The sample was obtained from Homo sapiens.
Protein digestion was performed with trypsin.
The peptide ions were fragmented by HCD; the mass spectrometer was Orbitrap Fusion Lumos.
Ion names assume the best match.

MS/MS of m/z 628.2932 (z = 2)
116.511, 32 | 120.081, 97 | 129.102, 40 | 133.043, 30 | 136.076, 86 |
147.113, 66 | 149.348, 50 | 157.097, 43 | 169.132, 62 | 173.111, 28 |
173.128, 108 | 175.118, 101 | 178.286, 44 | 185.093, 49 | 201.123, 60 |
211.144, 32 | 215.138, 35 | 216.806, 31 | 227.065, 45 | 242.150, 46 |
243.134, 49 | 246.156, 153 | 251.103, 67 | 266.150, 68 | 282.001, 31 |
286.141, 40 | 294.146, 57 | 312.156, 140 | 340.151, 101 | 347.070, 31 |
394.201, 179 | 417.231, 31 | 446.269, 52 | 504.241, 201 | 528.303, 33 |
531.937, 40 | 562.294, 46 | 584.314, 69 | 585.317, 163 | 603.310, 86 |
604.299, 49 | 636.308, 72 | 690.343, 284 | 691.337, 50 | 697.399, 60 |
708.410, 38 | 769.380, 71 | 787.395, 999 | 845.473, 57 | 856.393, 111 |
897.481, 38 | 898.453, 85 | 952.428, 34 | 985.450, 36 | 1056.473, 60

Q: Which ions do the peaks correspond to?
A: {"175.118": "y(1) +R", "246.156": "y(2) +A", "504.241": "y(4) +EE", "603.310": "y(5) +V", "690.343": "y(6) +S", "787.395": "y(7) +P", "394.201": "y(7)^2", "227.065": "b(2) +(-17.03)-QD", "340.151": "b(3) +L", "769.380": "y(7)-H2O", "312.156": "a(3)", "157.097": "internal-PS-CO", "185.093": "internal-PS", "215.138": "internal-LE-CO", "243.134": "internal-LE"}

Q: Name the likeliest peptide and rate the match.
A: {"(-17.03)-QDLEPSVEEAR": 0.99}

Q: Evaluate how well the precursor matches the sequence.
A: Error -0.8 ppm vs. calculated m/z 628.2937.

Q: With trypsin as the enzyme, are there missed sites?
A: No missed sites.

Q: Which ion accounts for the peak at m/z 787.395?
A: m/z 787.395 is due to y(7), that is, the last 7 residues (PSVEEAR), charge 1+.

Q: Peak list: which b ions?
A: b2 and b3.